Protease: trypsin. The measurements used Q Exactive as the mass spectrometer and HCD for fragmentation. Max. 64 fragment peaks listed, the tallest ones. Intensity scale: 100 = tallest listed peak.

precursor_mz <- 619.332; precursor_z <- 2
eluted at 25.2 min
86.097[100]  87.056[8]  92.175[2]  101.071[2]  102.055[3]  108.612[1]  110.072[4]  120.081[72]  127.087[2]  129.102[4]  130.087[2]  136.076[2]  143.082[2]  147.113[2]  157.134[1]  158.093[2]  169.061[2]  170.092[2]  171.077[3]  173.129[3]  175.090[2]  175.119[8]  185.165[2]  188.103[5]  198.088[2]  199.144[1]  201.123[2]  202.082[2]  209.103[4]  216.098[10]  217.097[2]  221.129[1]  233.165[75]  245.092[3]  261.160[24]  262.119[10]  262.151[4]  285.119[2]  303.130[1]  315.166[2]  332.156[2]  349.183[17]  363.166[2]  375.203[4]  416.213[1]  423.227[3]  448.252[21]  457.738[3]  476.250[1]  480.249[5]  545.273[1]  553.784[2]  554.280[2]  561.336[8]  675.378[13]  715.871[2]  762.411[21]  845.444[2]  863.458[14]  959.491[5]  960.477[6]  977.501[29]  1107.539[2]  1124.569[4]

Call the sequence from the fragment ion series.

The precursor ion at m/z 619.332 carries charge 2+, so its neutral mass is 1236.649 Da.

y fragments, read from the C-terminus, starting with one water and one proton (19.018):
y1 175.119: +156.101 = R
y2 262.151: +87.032 = S
y3 349.183: +87.032 = S
y4 448.252: +99.069 = V
y5 561.336: +113.084 = L/I
y6 675.378: +114.042 = N
y7 762.411: +87.033 = S
y8 863.458: +101.047 = T
y9 977.501: +114.043 = N
y10 1124.569: +147.068 = F
Whole peptide (MH+) minus the last y ion: 113.09 = L/I

b series, N-terminal end first, starting from the mass of a proton (1.007):
b2 261.160: +260.153 = a gap (could be F + L/I, in either order)
b3 375.203: +114.043 = N
b4 476.250: +101.047 = T

Answer: the peptide is IFNTSNIVSSR, with calculated mass 1236.646 Da. The mass differences alone cannot distinguish L from I.

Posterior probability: 99%
Assignments: 175.119 -> y1, 262.151 -> y2, 349.183 -> y3, 448.252 -> y4, 561.336 -> y5, 675.378 -> y6, 762.411 -> y7, 863.458 -> y8, 977.501 -> y9, 1124.569 -> y10, 261.160 -> b2, 375.203 -> b3, 476.250 -> b4, 158.093 -> y1-NH3, 332.156 -> y3-NH3, 845.444 -> y8-H2O, 423.227 -> y8-H2O(2+), 960.477 -> y9-NH3, 480.249 -> y9-H2O(2+), 1107.539 -> y10-NH3, 553.784 -> y10-H2O(2+), 554.280 -> y10-NH3(2+), 545.273 -> b5-H2O, 959.491 -> b9-NH3, 233.165 -> a2, 188.103 -> internal-NT-CO, 198.088 -> internal-NT-H2O, 202.082 -> internal-SN, 216.098 -> internal-NT, 262.119 -> internal-FN, 285.119 -> internal-NTS-H2O, 303.130 -> internal-NTS, 315.166 -> internal-SNI, 363.166 -> internal-FNT, 416.213 -> internal-TSNI, 86.097 -> Imm-L/I, 87.056 -> Imm-N, 120.081 -> Imm-F